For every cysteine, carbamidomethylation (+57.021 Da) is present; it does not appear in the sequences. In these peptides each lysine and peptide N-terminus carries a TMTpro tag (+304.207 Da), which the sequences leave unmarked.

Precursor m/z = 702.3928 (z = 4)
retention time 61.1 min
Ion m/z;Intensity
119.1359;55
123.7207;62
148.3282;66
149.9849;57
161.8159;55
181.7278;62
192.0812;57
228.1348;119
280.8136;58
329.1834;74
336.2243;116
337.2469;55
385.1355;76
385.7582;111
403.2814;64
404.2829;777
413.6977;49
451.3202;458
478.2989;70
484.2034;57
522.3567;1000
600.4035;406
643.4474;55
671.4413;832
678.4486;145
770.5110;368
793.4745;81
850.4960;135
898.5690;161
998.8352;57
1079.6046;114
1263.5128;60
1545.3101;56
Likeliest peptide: VPVAVQGEDTVQSLTQGDGVAK, probability 99%
Modifications: only the fixed ones
Molecular formula: C109[13C]14H206N28[15N]4O41
Calculated mass: 2805.5369 Da
Explained intensity: 79%
Bonds covered: 11 of 21
Measured neutral mass: 2805.542 Da
Peaks accounted for:
228.1348 int VQ
329.1834 int TVQ
404.2829 b1
451.3202 y1
522.3567 y2
600.4035 b3
643.4474 a4
671.4413 b4
678.4486 y4
770.5110 b5
793.4745 y5
850.4960 y6
898.5690 b6
1079.6046 y8

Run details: Species of origin: Homo sapiens. Guanidine HCl extracts of valve leaflets; reduction, alkylation, trypsin/LysC digestion, C18 cleanup, TMTpro 16plex labelling, HILIC-Z glycopeptide enrichment into 16 fractions; nanoLC C18 on Orbitrap Ascend with HCD-alt-EThcD. Conditions of this sample: material: aortic valve leaflet; extract: guanidine HCl extract, glycopeptide enriched (HILIC-Z); multiplexed groups: control valve, noncalcified and calcified regions of diseased valve, pooled reference. Proteolysis: trypsin. The instrument in this experiment was Orbitrap Ascend; ions were fragmented by HCD.